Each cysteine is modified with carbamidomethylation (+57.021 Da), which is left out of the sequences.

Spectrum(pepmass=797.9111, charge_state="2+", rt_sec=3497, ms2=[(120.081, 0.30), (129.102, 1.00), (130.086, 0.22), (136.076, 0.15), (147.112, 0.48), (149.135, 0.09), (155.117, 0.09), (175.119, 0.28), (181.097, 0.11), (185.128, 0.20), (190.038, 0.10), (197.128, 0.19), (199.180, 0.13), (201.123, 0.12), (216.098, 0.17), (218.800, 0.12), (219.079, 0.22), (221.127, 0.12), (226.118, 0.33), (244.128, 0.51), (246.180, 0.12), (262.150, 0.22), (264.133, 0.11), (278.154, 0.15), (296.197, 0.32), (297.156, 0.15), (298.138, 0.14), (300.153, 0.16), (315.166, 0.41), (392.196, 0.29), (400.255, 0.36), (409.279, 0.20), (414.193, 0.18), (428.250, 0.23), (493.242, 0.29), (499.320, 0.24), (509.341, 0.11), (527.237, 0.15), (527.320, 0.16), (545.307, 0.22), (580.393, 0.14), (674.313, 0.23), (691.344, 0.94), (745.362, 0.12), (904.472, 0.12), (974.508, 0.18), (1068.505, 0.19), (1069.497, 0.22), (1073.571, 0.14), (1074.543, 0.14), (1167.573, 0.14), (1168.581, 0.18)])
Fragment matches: 147.112 y1+ +K | 278.154 y2+ +M | 392.196 y3+ +N | 493.242 y4+ +T | 691.344 y6+ +PT | 1068.505 y9+ +TFE | 1167.573 y10+ +V | 244.128 b2+ +KD | 315.166 b3+ +A | 428.250 b4+ +I | 527.320 b5+ +V | 904.472 b8+ +TFE | 129.102 y1-H2O+ | 130.086 y1-NH3+ | 674.313 y6-NH3+ | 226.118 b2-H2O+ | 297.156 b3-H2O+ | 298.138 b3-NH3+ | 400.255 a4+ | 499.320 a5+ | 185.128 internal AI | 201.123 internal VT | 216.098 internal TN | 300.153 internal DAI | 120.081 imm. F | 1168.581 y10+ iso1
Hits:
- KDAIVTFEPTTNMK (confidence 0.99)
Modifications: none | Precursor error: +0.3 ppm | Share of listed intensity explained: 65% | Cleavages seen: 9 of 13 | From protein: Cold-shock protein (PMI2984, B4EZZ5) | Location: 42-55 | Taxon: Proteus mirabilis

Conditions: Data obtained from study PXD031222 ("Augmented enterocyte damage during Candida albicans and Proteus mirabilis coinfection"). The study's record names Candida albicans and Proteus mirabilis HI4320. Sample conditions: strain: HI4320; medium: KBM cell culture medium; treatment: none (unconditioned medium); time: 5 h. The proteins had been digested by trypsin. What were the spectra measured on? Q Exactive HF.